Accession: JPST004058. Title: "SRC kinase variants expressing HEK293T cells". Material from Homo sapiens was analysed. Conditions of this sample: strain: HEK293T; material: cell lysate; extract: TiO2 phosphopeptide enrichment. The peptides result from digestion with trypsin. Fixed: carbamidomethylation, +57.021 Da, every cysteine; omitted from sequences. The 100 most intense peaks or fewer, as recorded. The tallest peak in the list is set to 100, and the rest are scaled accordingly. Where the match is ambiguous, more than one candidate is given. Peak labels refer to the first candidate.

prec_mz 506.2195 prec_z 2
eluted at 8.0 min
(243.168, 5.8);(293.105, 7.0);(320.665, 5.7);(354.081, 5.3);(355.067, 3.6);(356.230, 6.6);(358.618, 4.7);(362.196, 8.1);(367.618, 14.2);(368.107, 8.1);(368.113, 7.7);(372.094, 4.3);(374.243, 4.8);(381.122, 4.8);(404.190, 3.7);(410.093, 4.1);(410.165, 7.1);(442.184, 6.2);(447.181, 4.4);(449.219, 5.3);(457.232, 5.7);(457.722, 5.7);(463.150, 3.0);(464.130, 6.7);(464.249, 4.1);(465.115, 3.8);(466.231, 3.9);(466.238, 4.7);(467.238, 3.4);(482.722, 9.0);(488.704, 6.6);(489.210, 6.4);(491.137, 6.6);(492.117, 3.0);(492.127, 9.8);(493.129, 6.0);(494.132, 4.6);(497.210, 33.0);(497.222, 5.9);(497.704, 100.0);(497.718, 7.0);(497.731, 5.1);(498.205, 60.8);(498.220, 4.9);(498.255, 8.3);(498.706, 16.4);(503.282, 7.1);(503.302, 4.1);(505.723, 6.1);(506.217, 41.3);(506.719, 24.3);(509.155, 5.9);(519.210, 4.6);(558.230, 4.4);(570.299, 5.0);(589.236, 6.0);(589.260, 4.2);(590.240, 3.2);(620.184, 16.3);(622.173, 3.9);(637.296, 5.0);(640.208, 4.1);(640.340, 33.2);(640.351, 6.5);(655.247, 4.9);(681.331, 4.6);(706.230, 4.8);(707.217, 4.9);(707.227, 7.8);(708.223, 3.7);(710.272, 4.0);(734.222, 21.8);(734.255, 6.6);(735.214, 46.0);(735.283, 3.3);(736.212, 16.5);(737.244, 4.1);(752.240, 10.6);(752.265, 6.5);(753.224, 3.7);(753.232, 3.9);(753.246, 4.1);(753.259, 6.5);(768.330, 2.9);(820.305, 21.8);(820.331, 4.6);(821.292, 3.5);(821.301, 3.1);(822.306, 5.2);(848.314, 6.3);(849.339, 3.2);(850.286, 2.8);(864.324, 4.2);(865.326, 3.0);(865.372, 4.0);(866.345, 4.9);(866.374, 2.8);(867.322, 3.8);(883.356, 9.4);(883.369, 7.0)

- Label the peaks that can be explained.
  y2-NH3+ at 243.168, b2-H2O+ at 354.081, b2-NH3+ at 355.067, y3-H2O+ at 356.230, b5-H2O++ at 367.618, b5-NH3++ at 368.113, b2+ at 372.094, y3+ at 374.243, y6++ at 442.184, precursor-H3PO4++ at 457.232, b3-H2O+ at 491.137, b3-NH3+ at 492.127, b3-NH3+ 13C at 493.129, precursor-H2O++ at 497.210, precursor-NH3++ at 497.704, precursor-NH3++ 13C at 498.205, precursor-NH3++ 13C2 at 498.706, y4+ at 503.282, precursor++ at 506.217, precursor++ 13C at 506.719, b3+ at 509.155, b4-H2O+ at 620.184, y5+ at 640.340, b5-H2O+ at 734.222, b5-NH3+ at 735.214, b5-NH3+ 13C at 736.212, b5+ at 752.240, y6-H2O+ at 865.372, y6-NH3+ at 866.345, y6-H2O+ 13C at 866.374, y6+ at 883.369

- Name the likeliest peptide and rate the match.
  QY[Phospho]HENIK
Confidence: high

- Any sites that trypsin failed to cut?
  Missed sites: 0.

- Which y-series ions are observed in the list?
  y3, y4, y5 and y6.

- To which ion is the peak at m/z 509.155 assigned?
  What appears at m/z 509.155 is b3+, namely the first 3 residues (QYH), charge 1+.